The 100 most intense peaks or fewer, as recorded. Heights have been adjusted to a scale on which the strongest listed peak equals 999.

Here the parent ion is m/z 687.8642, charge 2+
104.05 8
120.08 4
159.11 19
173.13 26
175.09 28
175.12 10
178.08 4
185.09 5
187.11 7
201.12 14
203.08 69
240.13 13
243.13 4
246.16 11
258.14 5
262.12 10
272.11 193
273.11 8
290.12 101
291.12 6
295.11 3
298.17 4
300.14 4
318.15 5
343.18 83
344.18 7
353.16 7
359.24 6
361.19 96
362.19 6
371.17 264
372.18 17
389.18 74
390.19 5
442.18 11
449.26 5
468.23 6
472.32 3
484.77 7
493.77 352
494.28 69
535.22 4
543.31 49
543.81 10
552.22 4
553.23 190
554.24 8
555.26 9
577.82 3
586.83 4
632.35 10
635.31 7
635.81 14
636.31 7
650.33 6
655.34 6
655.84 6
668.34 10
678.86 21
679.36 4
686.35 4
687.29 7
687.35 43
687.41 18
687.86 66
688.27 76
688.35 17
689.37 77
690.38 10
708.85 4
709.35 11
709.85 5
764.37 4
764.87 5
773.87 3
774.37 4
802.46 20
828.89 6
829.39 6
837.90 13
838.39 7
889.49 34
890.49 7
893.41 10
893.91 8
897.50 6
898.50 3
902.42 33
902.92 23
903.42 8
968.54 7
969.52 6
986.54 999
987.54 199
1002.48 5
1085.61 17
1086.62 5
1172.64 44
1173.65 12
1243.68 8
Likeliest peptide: MASVPSIGC[Carbamidomethyl]LLAR - 99%
Monoisotopic mass: 1373.7159 Da; Error: -1.5 ppm; Share of listed intensity explained: 79%; Backbone bonds with an ion: 11 of 12; Order taken from the database: I7-G8
Fragment annotation:
m/z 104.05: imm(M)
m/z 159.11: SV-CO internal
m/z 173.13: SI-CO internal
m/z 175.09: a2
m/z 175.12: y1
m/z 185.09: PS internal
m/z 187.11: SV internal
m/z 201.12: SI internal
m/z 203.08: b2
m/z 240.13: ASV-H2O internal
m/z 246.16: y2
m/z 258.14: ASV internal
m/z 262.12: a3
m/z 272.11: b3-H2O
m/z 273.11: b3-H2O isotope
m/z 290.12: b3
m/z 291.12: b3 isotope
m/z 298.17: PSI internal
m/z 359.24: y3
m/z 361.19: a4
m/z 362.19: a4 isotope
m/z 371.17: b4-H2O
m/z 372.18: b4-H2O isotope
m/z 389.18: b4
m/z 390.19: b4 isotope
m/z 468.23: b5-H2O
m/z 472.32: y4
m/z 484.77: y9-H2O++
m/z 493.77: y9++
m/z 494.28: y9++ isotope
m/z 543.31: y10++
m/z 543.81: y10++ isotope
m/z 555.26: b6-H2O
m/z 577.82: y11-H2O++
m/z 586.83: y11++
m/z 632.35: y5
m/z 668.34: b7-H2O
m/z 678.86: prec-H2O++
m/z 679.36: prec-H2O++ isotope
m/z 687.86: prec++
m/z 802.46: y7
m/z 889.49: y8
m/z 890.49: y8 isotope
m/z 968.54: y9-H2O
m/z 969.52: y9-NH3
m/z 986.54: y9
m/z 987.54: y9 isotope
m/z 1085.61: y10
m/z 1086.62: y10 isotope
m/z 1172.64: y11
m/z 1173.65: y11 isotope
m/z 1243.68: y12

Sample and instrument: The sample: run type: standard. The fragmentation method was HCD. No biological sample was used; the peptides were synthesised.